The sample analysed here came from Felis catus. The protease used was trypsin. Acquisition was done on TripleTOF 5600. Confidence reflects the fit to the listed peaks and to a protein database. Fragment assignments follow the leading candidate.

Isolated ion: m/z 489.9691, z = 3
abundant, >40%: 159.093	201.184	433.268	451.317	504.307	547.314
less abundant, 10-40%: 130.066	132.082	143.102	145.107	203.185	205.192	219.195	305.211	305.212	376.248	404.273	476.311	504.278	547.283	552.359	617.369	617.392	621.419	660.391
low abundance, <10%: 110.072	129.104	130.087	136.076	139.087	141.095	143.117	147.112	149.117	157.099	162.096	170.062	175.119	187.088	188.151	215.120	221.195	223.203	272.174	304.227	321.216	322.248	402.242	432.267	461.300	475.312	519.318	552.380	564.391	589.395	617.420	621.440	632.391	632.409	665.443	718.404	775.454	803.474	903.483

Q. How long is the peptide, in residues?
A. The peptide is 7 residues long.

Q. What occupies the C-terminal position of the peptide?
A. Lysine [K].

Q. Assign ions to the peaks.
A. y1+ +K(+304.21) = 451.317; y2+ +T = 552.359; y3+ +L = 665.443; b1+ +(+304.21)-Q = 433.268; b2+ +A = 504.307; b3+ +L = 617.392; b4+ +W = 803.474; a2+ = 476.311; a3+ = 589.395; imm W = 159.093; whole tag = 305.212

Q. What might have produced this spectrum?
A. (+304.21)-QALWLTK(+304.21)
Posterior probability: 0.90
Competing matches: -

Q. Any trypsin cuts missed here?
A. No, none.

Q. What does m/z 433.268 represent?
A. Assignment for m/z 433.268: b1+, i.e. the first residue (Q), charge 1+.

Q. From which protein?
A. Large ribosomal subunit protein mL37 (MRPL37, A0ABI7YJE5), residues 119 to 125.